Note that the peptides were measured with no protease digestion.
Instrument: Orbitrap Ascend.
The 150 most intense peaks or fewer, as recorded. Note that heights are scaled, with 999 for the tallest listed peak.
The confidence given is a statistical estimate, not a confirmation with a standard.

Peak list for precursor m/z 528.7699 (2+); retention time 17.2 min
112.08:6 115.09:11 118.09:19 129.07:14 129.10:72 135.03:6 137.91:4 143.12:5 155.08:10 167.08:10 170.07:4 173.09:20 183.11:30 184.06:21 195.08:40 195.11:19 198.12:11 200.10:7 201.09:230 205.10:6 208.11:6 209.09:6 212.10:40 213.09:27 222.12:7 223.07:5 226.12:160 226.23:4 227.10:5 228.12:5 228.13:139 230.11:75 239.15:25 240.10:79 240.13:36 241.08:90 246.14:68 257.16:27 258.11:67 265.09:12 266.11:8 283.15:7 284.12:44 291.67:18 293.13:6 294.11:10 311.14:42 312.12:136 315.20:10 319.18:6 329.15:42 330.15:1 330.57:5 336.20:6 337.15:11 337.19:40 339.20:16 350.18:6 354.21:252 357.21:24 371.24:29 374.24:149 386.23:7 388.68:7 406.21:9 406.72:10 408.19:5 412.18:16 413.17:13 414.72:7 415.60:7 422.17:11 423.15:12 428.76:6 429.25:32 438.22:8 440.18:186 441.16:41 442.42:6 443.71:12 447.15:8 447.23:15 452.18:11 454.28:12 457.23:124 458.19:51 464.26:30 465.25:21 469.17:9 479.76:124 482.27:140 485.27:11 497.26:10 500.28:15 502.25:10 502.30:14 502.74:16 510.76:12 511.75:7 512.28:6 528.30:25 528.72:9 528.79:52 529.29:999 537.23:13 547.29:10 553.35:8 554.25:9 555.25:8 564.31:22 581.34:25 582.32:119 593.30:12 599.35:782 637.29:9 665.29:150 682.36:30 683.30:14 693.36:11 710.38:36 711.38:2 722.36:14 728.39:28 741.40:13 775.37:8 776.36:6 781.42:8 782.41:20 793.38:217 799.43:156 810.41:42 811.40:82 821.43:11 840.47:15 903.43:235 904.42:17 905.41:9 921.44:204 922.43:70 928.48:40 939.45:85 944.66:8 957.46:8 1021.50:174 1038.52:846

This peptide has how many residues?
It contains 9 residues.

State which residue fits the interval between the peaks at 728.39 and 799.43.
The gap amounts to 71.04; the matching residue is alanine (A) at residue mass 71.04.

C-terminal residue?
Valine, written V.

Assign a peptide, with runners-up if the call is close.
QEAEPQKQV (high, 99%)

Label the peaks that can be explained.
118.09 y1 +V; 246.14 y2 +Q; 374.24 y3 +K; 502.30 y4 +Q; 599.35 y5 +P; 728.39 y6 +E; 799.43 y7 +A; 928.48 y8 +E; 258.11 b2 +QE; 329.15 b3 +A; 458.19 b4 +E; 555.25 b5 +P; 683.30 b6 +Q; 811.40 b7 +K; 939.45 b8 +Q; 228.13 y2-H2O; 357.21 y3-NH3; 485.27 y4-NH3; 582.32 y5-NH3; 291.67 y5-NH3++; 710.38 y6-H2O; 781.42 y7-H2O; 782.41 y7-NH3; 240.10 b2-H2O; 241.08 b2-NH3; 311.14 b3-H2O; 312.12 b3-NH3; 440.18 b4-H2O; 441.16 b4-NH3; 537.23 b5-H2O; 665.29 b6-H2O; 793.38 b7-H2O; 921.44 b8-H2O; 922.43 b8-NH3; 230.11 a2; 173.09 int(EA-CO); 198.12 int(PQ-CO); 201.09 int(EA); 209.09 int(EP-H2O); 226.12 int(PQ); 227.10 int(EP); 257.16 int(QK); 354.21 int(PQK); 482.27 int(PQKQ); 330.15 b3 isotope; 711.38 y6-H2O isotope

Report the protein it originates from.
Cip1-interacting zinc finger protein (CIZ1, Q9ULV3), residues 367 to 375.

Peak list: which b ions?
b2, b3, b4, b5, b6, b7 and b8.

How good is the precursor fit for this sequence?
Calculated m/z 528.7696 implies an error of +0.5 ppm.

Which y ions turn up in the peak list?
y1, y2, y3, y4, y5, y6, y7 and y8.